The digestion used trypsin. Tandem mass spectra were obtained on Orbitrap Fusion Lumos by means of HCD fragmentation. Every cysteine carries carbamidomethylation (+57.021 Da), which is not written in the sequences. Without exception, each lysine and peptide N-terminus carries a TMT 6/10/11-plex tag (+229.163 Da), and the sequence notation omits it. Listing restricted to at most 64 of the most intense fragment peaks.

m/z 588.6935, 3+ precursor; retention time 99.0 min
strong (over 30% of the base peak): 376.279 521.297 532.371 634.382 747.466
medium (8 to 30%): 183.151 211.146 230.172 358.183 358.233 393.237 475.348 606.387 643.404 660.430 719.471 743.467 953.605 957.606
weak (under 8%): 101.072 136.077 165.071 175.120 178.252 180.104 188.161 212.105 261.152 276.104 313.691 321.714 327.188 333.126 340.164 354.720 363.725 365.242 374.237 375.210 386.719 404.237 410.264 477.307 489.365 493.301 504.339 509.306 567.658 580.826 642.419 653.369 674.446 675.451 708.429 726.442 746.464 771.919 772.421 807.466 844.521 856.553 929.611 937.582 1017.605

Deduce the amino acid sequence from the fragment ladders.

A neutral mass of 1763.059 Da follows from the precursor at m/z 588.6935 with charge 3+.

Reading the y ions from the C-terminus, with water plus a proton (19.018) as the start:
y1 376.279: +357.261 = K(+229.16)
y2 475.348: +99.069 = V
y3 532.371: +57.023 = G
y4 660.430: +128.059 = Q
y5 807.466: +147.036 = M(+15.99)
y7 1017.605: +210.139 = possibly L/I + P
Delta mass, final y ion to intact peptide (MH+): 746.46 = possibly C(+57.02) + K(+229.16), after taking off the terminal +229.16

With a proton (1.007) as the starting point, the b ladder from the N-terminus reads:
b1 393.237: +392.230 = Y with the terminal +229.16
b2 521.297: +128.060 = Q
b3 634.382: +113.085 = L/I
b4 747.466: +113.084 = L/I
b5 844.521: +97.055 = P
b6 957.606: +113.085 = L/I

The spectrum matches YQLLPLM[Oxidation]QGVK, whose calculated mass is 1763.042 Da. The ladders do not distinguish L from I.

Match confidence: confident
Peaks accounted for: [(376.279, "y1"), (475.348, "y2"), (532.371, "y3"), (660.430, "y4"), (807.466, "y5"), (404.237, "y5^2+"), (1017.605, "y7"), (509.306, "y7^2+"), (393.237, "b1"), (521.297, "b2"), (634.382, "b3"), (747.466, "b4"), (844.521, "b5"), (957.606, "b6"), (642.419, "y4-H2O"), (643.404, "y4-NH3"), (743.467, "y5-CH4SO"), (856.553, "y6-CH4SO"), (953.605, "y7-CH4SO"), (477.307, "y7-CH4SO^2+"), (365.242, "a1"), (493.301, "a2"), (606.387, "a3"), (719.471, "a4"), (929.611, "a6"), (183.151, "internal LP-CO"), (211.146, "internal LP"), (276.104, "internal M[Oxidation]Q"), (333.126, "internal M[Oxidation]QG"), (358.183, "internal PLM[Oxidation]"), (101.072, "immonium Q"), (136.077, "immonium Y"), (230.172, "whole tag")]